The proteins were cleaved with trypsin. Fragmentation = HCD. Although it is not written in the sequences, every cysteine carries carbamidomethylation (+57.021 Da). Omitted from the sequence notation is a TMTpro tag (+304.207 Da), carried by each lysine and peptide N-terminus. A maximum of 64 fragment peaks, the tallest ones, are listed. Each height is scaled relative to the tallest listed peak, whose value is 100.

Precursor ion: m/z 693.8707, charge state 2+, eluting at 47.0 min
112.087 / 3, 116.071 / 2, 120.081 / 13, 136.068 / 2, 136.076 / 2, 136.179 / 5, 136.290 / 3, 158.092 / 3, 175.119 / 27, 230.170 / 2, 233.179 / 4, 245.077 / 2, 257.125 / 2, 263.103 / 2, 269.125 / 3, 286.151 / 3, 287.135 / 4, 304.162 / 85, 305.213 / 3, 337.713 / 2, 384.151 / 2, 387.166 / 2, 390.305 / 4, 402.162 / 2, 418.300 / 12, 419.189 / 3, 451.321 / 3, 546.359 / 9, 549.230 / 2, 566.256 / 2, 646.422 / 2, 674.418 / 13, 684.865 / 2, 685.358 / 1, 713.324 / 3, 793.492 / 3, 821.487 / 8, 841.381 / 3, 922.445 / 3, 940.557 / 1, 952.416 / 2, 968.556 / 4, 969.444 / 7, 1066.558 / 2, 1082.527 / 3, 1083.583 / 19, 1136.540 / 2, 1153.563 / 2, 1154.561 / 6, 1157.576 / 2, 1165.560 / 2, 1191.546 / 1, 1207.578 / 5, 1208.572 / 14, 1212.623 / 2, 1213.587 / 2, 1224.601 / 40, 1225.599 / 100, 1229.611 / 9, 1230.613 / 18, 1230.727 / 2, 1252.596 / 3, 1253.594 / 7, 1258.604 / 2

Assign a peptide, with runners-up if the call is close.
1. LQQFFN[+0.9840]ER (99%)

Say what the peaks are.
112.087 immonium R-NH3 | 120.081 immonium F | 158.092 y1-NH3+ | 175.119 y1+ | 245.077 internal-N[+0.9840]E | 257.125 internal-QQ | 263.103 internal-FN[+0.9840] | 286.151 y2-H2O+ | 287.135 y2-NH3+ | 304.162 y2+ | 305.213 intact tag | 390.305 a1+ | 402.162 y3-NH3+ | 418.300 b1+ | 419.189 y3+ | 546.359 b2+ | 549.230 y4-NH3+ | 566.256 y4+ | 646.422 a3+ | 674.418 b3+ | 684.865 precursor-H2O++ | 685.358 precursor-NH3++ | 713.324 y5+ | 793.492 a4+ | 821.487 b4+ | 841.381 y6+ | 940.557 a5+ | 952.416 y7-NH3+ | 968.556 b5+ | 969.444 y7+ | 1066.558 b6-NH3+ | 1083.583 b6+ | 1212.623 b7+